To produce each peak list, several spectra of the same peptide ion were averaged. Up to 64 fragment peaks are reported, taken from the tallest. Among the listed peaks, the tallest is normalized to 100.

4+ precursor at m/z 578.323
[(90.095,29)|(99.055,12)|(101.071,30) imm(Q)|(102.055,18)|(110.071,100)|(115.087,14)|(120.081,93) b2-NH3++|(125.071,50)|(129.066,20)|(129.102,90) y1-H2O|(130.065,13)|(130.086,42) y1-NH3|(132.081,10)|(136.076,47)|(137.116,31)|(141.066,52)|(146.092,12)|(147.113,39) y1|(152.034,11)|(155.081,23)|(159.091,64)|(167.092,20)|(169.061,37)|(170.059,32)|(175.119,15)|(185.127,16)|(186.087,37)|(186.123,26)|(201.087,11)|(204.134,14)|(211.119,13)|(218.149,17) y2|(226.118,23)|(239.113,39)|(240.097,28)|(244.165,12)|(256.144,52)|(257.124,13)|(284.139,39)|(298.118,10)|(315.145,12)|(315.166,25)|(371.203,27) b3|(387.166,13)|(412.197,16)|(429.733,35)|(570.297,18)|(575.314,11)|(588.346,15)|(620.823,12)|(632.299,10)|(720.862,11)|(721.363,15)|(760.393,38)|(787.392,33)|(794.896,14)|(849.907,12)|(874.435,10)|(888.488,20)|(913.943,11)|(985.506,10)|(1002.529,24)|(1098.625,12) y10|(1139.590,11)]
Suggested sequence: RVDKGGC[+57.0215]INVLTTQRPSPLAK
Assignment confidence: uncertain, 60%

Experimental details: The sample is from Escherichia coli. Ions fragmented via HCD.